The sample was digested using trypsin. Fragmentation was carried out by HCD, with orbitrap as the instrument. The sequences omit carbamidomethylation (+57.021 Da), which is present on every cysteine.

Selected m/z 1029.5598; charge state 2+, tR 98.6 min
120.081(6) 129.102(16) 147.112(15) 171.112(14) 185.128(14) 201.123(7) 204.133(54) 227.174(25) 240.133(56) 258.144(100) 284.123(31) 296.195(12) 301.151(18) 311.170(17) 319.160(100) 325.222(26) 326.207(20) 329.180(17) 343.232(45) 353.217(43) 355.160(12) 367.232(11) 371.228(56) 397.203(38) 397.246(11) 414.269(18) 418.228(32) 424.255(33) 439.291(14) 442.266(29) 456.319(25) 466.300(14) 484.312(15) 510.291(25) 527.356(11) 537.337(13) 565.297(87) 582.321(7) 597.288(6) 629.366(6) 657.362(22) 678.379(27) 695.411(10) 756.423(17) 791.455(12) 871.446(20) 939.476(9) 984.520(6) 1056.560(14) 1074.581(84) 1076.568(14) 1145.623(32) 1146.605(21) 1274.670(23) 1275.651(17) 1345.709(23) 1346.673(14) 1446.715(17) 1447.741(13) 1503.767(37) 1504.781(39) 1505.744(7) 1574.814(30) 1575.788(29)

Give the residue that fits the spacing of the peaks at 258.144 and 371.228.
The separation is 113.084, consistent with leucine or isoleucine (L/I) at residue mass 113.084.

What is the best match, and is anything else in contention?
LGSLLAGTAEAPGELIFVN(+0.98)GK - 99%

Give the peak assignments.
319.160 y3, 258.144 b3, 565.297 y5, 1074.581 y10, 371.228 b4, 240.133 b3-H2O, 204.133 y2, 343.232 a4, 353.217 b4-H2O, 1504.781 y15 13C, 1503.767 y15, 418.228 y4, 1145.623 y11, 284.123 internal PGE, 1574.814 y16, 678.379 y6, 456.319 a5, 227.174 internal LL, 510.291 internal PGELI, 1274.670 y12, 657.362 internal PGELIF, 301.151 y3-H2O, 129.102 y1-H2O, 147.112 y1, 484.312 b5, 171.112 b2, 1056.560 y10-H2O, 185.128 internal LA, 466.300 b5-H2O, 537.337 b6-H2O, 355.160 internal EAPG, 695.411 b8-H2O, 201.123 internal SL, 120.081 imm(F)

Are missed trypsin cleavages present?
The peptide contains none.

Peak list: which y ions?
y1, y2, y3, y4, y5, y6, y10, y11, y12, y15 and y16.

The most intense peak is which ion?
At m/z 319.160: y3, corresponding to the last 3 residues (NGK), charge 1+.

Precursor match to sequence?
Calculated m/z 1029.5595 implies an error of +0.3 ppm.